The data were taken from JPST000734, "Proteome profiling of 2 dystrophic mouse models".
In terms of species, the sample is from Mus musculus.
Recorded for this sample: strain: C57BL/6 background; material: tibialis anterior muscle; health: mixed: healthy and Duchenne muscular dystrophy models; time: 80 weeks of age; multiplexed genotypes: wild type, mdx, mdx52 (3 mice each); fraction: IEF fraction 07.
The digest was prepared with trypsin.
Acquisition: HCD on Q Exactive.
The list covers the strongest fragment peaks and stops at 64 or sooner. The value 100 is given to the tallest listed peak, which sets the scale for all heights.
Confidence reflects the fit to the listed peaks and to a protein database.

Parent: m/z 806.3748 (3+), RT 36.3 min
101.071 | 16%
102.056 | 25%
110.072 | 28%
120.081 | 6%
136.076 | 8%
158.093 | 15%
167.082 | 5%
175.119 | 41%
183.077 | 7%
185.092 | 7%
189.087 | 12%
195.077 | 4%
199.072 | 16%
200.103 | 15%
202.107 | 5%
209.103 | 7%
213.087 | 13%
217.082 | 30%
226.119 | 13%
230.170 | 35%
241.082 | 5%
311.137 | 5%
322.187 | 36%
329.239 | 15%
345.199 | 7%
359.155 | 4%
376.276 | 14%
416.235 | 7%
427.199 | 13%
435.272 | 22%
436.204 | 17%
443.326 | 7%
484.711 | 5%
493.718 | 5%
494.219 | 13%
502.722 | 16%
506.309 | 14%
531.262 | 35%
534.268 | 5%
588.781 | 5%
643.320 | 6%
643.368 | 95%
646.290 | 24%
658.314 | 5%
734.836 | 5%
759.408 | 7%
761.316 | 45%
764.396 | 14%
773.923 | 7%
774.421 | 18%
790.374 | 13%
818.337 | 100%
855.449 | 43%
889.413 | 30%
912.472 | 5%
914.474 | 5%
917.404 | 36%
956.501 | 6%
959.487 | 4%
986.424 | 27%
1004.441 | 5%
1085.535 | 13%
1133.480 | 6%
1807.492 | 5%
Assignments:
immonium Q	101.071
immonium E	102.056
immonium H	110.072
immonium F	120.081
y1-17	158.093
y1	175.119
PD-28 internal	185.092
SE-28 internal	189.087
SE-18 internal	199.072
AQ internal	200.103
HA internal	209.103
PD internal	213.087
SE internal	217.082
cleaved tag	230.170
y2	322.187
QET internal	359.155
b2	416.235
y3	435.272
y4	506.309
b3	531.262
y9-18^2+	534.268
y5	643.368
b4	646.290
b5	761.316
b6	818.337
y7	855.449
a7	889.413
b7	917.404
y8	956.501
b8-18	986.424
b8	1004.441
y9	1085.535
b9	1133.480
Top hit: (+229.16)-GEDDDGVSEAQETPDHAIFR, probability 99%
PTMs: a TMT 6/10/11-plex tag on the N-terminus; Molecular formula: C98[13C]4H154N27[15N]O40; Calculated monoisotopic mass: 2416.0982 Da; Intensity explained: 76%; Bonds covered: 16 of 19; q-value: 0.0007; From protein: Adipocyte enhancer-binding protein 1 (Aebp1, Q640N1); Position in protein: 785-804; Observed mass: 2416.103 Da; Residues whose order the peaks leave open: G1-E2, A10-Q11, P14-D15